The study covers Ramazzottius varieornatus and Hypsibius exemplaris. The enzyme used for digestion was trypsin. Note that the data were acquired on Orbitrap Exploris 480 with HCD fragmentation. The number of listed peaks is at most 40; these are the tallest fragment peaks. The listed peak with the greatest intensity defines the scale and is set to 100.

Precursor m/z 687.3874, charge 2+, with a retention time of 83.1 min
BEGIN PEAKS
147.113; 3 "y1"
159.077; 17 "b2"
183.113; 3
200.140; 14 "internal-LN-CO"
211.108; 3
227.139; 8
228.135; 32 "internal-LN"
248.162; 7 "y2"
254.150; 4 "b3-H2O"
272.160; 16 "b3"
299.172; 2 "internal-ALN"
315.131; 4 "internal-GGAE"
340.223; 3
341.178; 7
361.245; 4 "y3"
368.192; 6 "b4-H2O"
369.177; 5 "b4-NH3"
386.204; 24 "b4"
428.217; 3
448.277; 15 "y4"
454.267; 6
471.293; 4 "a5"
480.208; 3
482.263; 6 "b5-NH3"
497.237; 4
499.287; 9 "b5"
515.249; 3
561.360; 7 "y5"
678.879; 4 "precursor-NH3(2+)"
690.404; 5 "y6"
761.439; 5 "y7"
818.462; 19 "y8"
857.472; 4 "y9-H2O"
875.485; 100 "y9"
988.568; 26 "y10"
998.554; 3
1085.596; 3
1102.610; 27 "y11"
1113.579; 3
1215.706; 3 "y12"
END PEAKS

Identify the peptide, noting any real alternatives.
1. SALNIGGAEISLTK 0.99

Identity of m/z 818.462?
Assignment for m/z 818.462: y8, i.e. the last 8 residues (GAEISLTK), charge 1+.

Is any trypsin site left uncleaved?
Missed cleavages: none.